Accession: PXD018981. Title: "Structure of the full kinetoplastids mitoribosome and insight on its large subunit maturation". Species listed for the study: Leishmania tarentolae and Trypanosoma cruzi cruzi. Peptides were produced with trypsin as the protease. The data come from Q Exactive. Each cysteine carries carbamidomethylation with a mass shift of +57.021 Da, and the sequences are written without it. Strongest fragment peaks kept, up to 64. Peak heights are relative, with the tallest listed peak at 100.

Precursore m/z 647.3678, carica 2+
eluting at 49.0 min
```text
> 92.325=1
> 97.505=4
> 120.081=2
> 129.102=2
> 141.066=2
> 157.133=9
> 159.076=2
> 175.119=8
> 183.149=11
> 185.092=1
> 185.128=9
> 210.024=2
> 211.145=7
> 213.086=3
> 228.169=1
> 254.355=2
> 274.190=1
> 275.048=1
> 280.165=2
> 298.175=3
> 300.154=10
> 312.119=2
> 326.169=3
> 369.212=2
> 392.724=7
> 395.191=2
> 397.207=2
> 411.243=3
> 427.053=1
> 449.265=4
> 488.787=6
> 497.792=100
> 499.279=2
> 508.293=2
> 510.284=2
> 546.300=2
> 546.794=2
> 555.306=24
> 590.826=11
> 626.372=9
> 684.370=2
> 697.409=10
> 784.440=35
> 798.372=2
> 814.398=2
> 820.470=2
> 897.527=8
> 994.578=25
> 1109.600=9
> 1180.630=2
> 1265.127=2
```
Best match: LADPLSAKSHVR
Estimated confidence: confident, 99%
Lower-ranked matches: none
Mass error: +0.7 ppm
Observed mass: 1292.721 Da
What each peak is:
```text
> 92.325=1 <?>
> 97.505=4 <?>
> 120.081=2 <?>
> 129.102=2 <?>
> 141.066=2 <int. SA-18>
> 157.133=9 <a2>
> 159.076=2 <int. SA>
> 175.119=8 <y1>
> 183.149=11 <int. PL-28>
> 185.092=1 <int. DP-28>
> 185.128=9 <b2>
> 210.024=2 <?>
> 211.145=7 <int. PL>
> 213.086=3 <int. DP>
> 228.169=1 <?>
> 254.355=2 <?>
> 274.190=1 <y2>
> 275.048=1 <?>
> 280.165=2 <int. PLS-18>
> 298.175=3 <int. PLS>
> 300.154=10 <b3>
> 312.119=2 <?>
> 326.169=3 <int. DPL>
> 369.212=2 <a4>
> 392.724=7 <y7^2+>
> 395.191=2 <?>
> 397.207=2 <b4>
> 411.243=3 <y3>
> 427.053=1 <?>
> 449.265=4 <y8^2+>
> 488.787=6 <y9-18^2+>
> 497.792=100 <y9^2+>
> 499.279=2 <?>
> 508.293=2 <?>
> 510.284=2 <b5>
> 546.300=2 <y10-18^2+>
> 546.794=2 <y10-17^2+>
> 555.306=24 <y10^2+>
> 590.826=11 <y11^2+>
> 626.372=9 <y5>
> 684.370=2 <?>
> 697.409=10 <y6>
> 784.440=35 <y7>
> 798.372=2 <?>
> 814.398=2 <?>
> 820.470=2 <?>
> 897.527=8 <y8>
> 994.578=25 <y9>
> 1109.600=9 <y10>
> 1180.630=2 <y11>
> 1265.127=2 <?>
```